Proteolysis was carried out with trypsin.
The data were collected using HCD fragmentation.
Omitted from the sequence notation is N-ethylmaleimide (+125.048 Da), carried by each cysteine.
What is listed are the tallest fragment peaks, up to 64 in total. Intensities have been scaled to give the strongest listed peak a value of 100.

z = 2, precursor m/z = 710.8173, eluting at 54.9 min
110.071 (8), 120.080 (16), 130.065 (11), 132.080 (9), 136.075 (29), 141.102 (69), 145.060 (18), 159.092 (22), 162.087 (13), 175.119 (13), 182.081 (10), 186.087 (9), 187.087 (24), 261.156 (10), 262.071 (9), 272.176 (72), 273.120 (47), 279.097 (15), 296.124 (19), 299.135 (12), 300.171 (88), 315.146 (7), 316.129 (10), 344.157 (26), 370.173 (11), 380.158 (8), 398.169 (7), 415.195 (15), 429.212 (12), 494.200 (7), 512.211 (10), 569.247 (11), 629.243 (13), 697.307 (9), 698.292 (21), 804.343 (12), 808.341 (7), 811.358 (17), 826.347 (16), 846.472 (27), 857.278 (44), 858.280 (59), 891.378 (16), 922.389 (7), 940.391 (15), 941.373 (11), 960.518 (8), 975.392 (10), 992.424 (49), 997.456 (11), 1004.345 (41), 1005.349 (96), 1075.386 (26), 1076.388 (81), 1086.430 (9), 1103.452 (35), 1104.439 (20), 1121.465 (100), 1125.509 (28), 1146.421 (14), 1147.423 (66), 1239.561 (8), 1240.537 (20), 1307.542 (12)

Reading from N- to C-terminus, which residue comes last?
Tyrosine [Y].

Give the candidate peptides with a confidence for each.
LWETSGHWQNY (prob. 99%)

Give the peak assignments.
110.07 (immonium H), 136.08 (immonium Y), 159.09 (immonium W), 182.08 (y1), 272.18 (a2), 279.10 (y2-NH3), 296.12 (y2), 300.17 (b2), 429.21 (b3), 804.34 (y6), 891.38 (y7), 975.39 (y8-NH3), 992.42 (y8), 997.46 (b8), 1103.45 (y9-H2O), 1104.44 (y9-NH3), 1121.47 (y9), 1125.51 (b9), 1239.56 (b10), 1307.54 (y10)

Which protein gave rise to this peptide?
Threonine--tRNA ligase, cytoplasmic (B0I71DRAFT_12752, A0A1H6Q012, Yarrowia lipolytica), residues 401 to 411 (shared; other genes: 4).